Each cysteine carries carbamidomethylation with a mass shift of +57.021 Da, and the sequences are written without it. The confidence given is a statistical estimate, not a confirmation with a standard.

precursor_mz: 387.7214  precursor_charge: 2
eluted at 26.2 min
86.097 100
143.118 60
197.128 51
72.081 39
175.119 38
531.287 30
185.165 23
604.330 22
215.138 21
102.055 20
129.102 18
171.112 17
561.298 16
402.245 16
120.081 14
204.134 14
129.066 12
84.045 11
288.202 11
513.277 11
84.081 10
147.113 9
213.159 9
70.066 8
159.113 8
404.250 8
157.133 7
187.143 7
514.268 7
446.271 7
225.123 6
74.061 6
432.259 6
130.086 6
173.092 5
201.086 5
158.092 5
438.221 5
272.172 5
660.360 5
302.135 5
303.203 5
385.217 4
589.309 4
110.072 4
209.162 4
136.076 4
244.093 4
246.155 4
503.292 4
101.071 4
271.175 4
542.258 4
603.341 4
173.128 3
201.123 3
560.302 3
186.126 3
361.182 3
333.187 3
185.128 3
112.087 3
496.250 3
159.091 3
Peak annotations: y1 +K = 147.113; y2 +G = 204.134; y3 +V = 303.203; y4 +T = 404.250; y6 +AE = 604.330; b2 +GL = 171.112; y1-H2O = 129.102; y1-NH3 = 130.086; y2-H2O = 186.126; a2 = 143.118; int(AET) = 302.135; immonium V = 72.081; immonium T = 74.061; immonium E-H2O = 84.045; immonium K-NH3 = 84.081; immonium L/I = 86.097; immonium E = 102.055
Assignment: GLAETVGK - very strong
PTMs: none; Monoisotopic mass: 773.4283 Da; Mass error: -0.1 ppm; Explained intensity: 46%; Backbone bonds with an ion: 5 of 7; Protein: TPR-repeat-containing protein (RAM_30925, A0A9R0P1R6); Protein positions: 483-490; Protein's organism: Amycolatopsis mediterranei

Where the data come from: This one is from Amycolatopsis mediterranei S699. The sample: material: cells. Digest: trypsin. Data were collected on Q Exactive.